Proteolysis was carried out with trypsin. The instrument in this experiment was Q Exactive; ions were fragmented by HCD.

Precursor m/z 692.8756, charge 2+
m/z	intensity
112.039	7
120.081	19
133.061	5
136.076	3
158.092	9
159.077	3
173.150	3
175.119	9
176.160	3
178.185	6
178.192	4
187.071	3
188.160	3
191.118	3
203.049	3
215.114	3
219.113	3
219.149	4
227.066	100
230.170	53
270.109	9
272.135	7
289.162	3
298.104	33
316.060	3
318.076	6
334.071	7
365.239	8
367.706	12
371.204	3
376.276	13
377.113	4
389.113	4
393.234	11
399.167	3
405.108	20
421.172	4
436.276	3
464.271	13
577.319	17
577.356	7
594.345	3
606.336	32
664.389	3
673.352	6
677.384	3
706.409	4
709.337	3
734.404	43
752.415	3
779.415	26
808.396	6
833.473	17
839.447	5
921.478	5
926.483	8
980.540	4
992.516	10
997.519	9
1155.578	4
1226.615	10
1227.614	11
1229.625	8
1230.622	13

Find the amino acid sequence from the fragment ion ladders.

The precursor ion (m/z 692.8756, charge 2+) has a neutral mass of 1383.737 Da.

With water plus a proton (19.018) as the starting point, the y ladder from the C-terminus reads:
y1 175.119: +156.101 = R
y? 289.162: +114.043 = tentatively N, or G + G
y? 606.336: +317.174 = an open gap
y? 808.396: +202.060 = perhaps A + M, or D + S (order unknown)
y? 921.478: +113.082 = L/I
y? 992.516: +71.038 = A
The last y ion falls 392.23 short of MH+, which corresponds to Y with the terminal +229.16

Stepping through the b ions from the N-terminus, beginning from a proton (1.007):
b1 393.234: +392.227 = Y with the terminal +229.16
b2 464.271: +71.037 = A
b3 577.356: +113.085 = L/I
b4 664.389: +87.033 = S
b5 779.415: +115.026 = D
b6 926.483: +147.068 = F
b7 997.519: +71.036 = A

Joining the ladders at b 997.519 and y 289.162: 99.07 = V

Combined: (tmt)-YALSDFAV<114.043>R. These steps give only the mass of each gap. Mass does not tell L from I, so L stands for either.

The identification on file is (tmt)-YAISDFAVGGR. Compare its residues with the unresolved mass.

114.043 = GG (calculated 114.043)
Peptide mass: 1383.735 Da (calculated).

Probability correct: 99%
Assigned peaks: immonium F 120.081, immonium Y 136.076, y1-NH3 158.092, y1 175.119, y2-NH3 215.114, cleaved tag 230.170, y3-NH3 272.135, y3 289.162, a1 365.239, y4-NH3 371.204, b1 393.234, internal-SDFA 421.172, a2 436.276, b2 464.271, b3 577.356, y6 606.336, b4 664.389, b5 779.415, y8 808.396, y9 921.478, b6 926.483, y10 992.516, b7 997.519